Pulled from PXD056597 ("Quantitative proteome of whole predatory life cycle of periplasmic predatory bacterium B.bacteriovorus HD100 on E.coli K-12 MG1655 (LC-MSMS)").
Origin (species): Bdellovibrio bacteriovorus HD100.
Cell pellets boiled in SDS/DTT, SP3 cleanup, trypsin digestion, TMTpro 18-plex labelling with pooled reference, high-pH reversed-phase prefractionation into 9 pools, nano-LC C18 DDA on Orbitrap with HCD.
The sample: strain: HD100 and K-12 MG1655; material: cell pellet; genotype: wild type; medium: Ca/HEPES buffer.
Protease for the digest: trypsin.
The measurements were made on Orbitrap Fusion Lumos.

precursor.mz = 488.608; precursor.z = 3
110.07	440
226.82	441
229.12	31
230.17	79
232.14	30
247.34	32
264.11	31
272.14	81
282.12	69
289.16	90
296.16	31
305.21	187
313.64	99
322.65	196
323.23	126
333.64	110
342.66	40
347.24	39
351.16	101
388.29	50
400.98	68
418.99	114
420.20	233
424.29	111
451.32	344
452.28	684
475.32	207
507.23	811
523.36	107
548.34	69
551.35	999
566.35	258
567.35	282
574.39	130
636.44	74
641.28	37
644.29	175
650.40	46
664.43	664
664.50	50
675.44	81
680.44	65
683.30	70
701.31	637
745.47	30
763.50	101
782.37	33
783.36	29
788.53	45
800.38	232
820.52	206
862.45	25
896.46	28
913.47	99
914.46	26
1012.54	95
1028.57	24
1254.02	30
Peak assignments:
y2 +GR	232.14
y3 +G	289.16
y4 +M	420.20
y5 +S	507.23
y6 +H	644.29
y6 2+	322.65
y7 +G	701.31
y7 2+	351.16
y8 +V	800.38
y9 +L	913.47
y10 +V	1012.54
b1 +[TMTpro]-F	452.28
b2 +V	551.35
b3 +L	664.43
b4 +V	763.50
b5 +G	820.52
y3-NH3	272.14
y6-H2O 2+	313.64
y7-H2O	683.30
y8-H2O	782.37
y8-NH3	783.36
a1	424.29
a2	523.36
a3	636.44
internal GHS-H2O	264.11
internal GHS	282.12
immonium H	110.07
intact tag	305.21
Putative peptide: [TMTpro]-FVLVGHSMGGR (prob. 99%)
Explained intensity: 69%
Bond coverage: 9 of 10
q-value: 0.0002
Protein: Putative hydrolase (Bd3462, Q6MHS7)
Residues: 85-95
Stretches of unproven order: G10-R11